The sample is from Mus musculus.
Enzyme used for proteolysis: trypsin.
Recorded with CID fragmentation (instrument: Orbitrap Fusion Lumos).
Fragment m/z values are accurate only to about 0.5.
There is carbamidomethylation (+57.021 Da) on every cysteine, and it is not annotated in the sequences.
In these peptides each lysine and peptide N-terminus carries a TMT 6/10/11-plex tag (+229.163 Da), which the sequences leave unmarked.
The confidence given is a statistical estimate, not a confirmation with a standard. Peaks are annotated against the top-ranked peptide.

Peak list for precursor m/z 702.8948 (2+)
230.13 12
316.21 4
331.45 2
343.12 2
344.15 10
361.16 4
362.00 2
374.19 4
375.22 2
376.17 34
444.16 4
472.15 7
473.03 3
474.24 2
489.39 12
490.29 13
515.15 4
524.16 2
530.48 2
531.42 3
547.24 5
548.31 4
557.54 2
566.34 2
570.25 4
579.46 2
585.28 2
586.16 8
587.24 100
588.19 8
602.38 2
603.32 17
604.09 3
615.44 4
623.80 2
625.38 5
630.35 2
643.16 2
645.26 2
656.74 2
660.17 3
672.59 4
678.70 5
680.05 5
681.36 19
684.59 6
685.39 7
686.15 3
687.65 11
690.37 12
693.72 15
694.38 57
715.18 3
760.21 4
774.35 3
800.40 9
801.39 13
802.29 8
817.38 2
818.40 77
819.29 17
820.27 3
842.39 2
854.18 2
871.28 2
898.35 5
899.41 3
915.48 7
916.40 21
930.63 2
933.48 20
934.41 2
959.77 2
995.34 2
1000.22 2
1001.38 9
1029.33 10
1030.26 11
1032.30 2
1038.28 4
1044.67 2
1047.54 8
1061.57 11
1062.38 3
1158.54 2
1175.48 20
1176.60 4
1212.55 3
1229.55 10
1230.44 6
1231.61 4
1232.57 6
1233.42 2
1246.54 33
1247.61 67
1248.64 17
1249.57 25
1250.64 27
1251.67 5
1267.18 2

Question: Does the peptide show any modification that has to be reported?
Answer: Nope.

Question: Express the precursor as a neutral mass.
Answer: Applying (m/z − 1.00728) × 2 yields 1403.775 Da.

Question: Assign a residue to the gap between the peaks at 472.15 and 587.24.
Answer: Observed difference: 115.09. Matching residue: aspartate (D). Residue mass: 115.03.

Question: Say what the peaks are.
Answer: 587.24 is b3, 818.40 is y5, 694.38 is precursor-H2O++, 376.17 is y1, 916.40 is b6, 933.48 is y6, 819.29 is y5 M+1, 603.32 is y3, 801.39 is y5-NH3, 690.37 is y4, 489.39 is y2, 1061.57 is y7, 344.15 is b1, 1029.33 is b7, 800.40 is y5-H2O, 588.19 is b3 M+1, 472.15 is b2, 915.48 is y6-H2O, 898.35 is b6-H2O, 444.16 is a2, 570.25 is b3-NH3, 316.21 is a1, 774.35 is a5, 1062.38 is y7 M+1, 473.03 is b2 M+1, 934.41 is y6 M+1

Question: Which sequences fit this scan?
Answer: NQDQSNLK
Assignment confidence: very high
Other possibilities: nothing close

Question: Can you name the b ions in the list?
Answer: b1, b2, b3, b6 and b7.

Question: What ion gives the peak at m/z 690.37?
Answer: At m/z 690.37 the ion is y4, which denotes the last 4 residues (SNLK), charge 1+.

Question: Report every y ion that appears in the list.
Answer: y1, y2, y3, y4, y5, y6 and y7.

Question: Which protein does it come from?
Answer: Phosphopentomutase (Pgm2, Q7TSV4), residues 371 to 378.